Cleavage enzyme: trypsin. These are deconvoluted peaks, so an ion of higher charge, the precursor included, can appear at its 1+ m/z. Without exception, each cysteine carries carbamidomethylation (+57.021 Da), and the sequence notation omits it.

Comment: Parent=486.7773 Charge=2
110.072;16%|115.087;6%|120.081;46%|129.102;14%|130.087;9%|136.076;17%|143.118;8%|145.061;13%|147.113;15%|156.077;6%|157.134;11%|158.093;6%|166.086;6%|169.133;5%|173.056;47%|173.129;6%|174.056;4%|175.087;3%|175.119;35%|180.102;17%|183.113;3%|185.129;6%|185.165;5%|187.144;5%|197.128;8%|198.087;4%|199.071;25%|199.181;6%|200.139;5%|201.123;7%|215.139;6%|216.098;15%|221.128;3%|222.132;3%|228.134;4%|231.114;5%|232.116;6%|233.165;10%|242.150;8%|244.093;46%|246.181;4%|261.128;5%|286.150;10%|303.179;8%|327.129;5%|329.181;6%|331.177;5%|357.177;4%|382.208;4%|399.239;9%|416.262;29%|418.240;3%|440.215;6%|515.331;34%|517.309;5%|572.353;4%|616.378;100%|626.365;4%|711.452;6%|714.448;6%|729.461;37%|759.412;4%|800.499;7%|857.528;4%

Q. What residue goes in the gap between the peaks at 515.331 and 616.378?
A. The gap comes to 101.047. The residue that fits is threonine (T), residue mass 101.048.

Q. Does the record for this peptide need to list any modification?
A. Yes, the following: deamidation on N1.

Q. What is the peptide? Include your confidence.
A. N[Deamidated]GALTVLQR, 99%

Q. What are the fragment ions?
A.
  145.061 a2
  157.134 internal AL-CO
  158.093 y1-NH3
  173.056 b2
  173.129 internal TV-CO
  175.119 y1
  183.113 internal TV-H2O
  185.129 internal AL
  187.144 internal LT-CO
  197.128 internal LT-H2O
  201.123 internal TV
  215.139 internal LT
  216.098 a3
  242.150 internal LQ
  244.093 b3
  286.150 y2-NH3
  303.179 y2
  329.181 a4
  357.177 b4
  399.239 y3-NH3
  416.262 y3
  440.215 b5-H2O
  515.331 y4
  616.378 y5
  711.452 y6-H2O
  729.461 y6
  800.499 y7
  857.528 y8

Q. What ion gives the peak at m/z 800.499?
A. The m/z 800.499 peak is y7, meaning the last 7 residues (ALTVLQR), charge 1+.

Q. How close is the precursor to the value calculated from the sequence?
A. The computed m/z is 486.7773; the error is therefore +0.1 ppm.

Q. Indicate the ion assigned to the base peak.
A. The peak at m/z 616.378 is the ion y5, which here means the last 5 residues (TVLQR), charge 1+.

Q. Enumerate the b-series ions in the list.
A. b2, b3 and b4.